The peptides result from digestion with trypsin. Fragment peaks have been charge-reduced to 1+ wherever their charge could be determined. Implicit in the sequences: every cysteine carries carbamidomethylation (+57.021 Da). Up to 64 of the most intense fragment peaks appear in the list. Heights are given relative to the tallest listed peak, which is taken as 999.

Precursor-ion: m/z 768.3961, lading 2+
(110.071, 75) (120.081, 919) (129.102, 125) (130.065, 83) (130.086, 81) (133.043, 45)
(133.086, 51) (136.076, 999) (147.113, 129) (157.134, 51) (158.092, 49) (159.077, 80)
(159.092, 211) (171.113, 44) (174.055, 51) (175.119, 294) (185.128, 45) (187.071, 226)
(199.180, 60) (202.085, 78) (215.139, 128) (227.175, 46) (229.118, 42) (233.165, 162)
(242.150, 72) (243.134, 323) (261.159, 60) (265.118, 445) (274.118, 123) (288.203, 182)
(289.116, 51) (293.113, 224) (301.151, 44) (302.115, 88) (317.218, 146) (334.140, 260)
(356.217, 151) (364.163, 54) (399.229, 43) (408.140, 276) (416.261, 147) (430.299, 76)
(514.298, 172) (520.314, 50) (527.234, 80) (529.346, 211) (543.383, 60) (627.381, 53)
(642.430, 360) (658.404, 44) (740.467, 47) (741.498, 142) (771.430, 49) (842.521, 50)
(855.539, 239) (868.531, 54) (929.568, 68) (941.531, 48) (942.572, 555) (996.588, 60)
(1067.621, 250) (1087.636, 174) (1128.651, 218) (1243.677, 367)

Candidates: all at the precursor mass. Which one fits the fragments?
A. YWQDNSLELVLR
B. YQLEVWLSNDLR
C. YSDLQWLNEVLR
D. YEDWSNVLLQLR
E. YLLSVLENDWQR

Choice D, YEDWSNVLLQLR.

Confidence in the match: 0.99
Interpreted peaks:
136.08 → immonium Y
158.09 → y1-NH3
159.09 → immonium W
175.12 → y1
199.18 → LL-CO internal
227.18 → LL internal
242.15 → LQ internal
265.12 → a2
274.12 → WS internal
288.20 → y2
293.11 → b2
301.15 → SNV internal
302.12 → DW internal
408.14 → b3
416.26 → y3
529.35 → y4
642.43 → y5
741.50 → y6
855.54 → y7
942.57 → y8
1128.65 → y9
1243.68 → y10